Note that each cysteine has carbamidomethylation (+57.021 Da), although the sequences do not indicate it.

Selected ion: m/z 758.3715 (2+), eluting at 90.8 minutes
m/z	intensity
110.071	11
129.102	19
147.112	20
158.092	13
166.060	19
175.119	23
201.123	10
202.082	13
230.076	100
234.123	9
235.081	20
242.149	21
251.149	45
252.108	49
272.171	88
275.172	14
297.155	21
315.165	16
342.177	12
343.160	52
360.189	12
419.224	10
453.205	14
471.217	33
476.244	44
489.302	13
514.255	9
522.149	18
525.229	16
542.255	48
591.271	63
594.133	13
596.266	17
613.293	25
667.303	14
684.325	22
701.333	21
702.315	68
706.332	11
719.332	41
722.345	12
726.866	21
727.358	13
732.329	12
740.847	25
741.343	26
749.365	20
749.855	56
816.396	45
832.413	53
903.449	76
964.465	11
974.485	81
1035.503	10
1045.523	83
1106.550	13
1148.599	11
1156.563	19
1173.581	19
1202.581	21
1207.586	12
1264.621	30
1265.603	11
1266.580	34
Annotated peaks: 147.112 y1 +K, 964.465 y9, 1035.503 y10 +A, 1106.550 y11 +A, 1207.586 y12 +T, 1264.621 y13 +G, 701.333 y14^2+ +H, 252.108 b2 +NH, 129.102 y1-18, 235.081 b2-17, 706.332 b8-18, 749.365 p-18^2+, 749.855 p-17^2+, 110.071 Imm-H
Suggested sequence: NHGTAATASMADQLK (prob. 0.80); another sequence or form (prob. 0.20)
Neutral mass: 1514.728 Da

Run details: Sample details: organism: Synechococcus; treatment: cyanophage infection. Enzyme used for proteolysis: trypsin. Instrument: Q Exactive; fragmentation: HCD.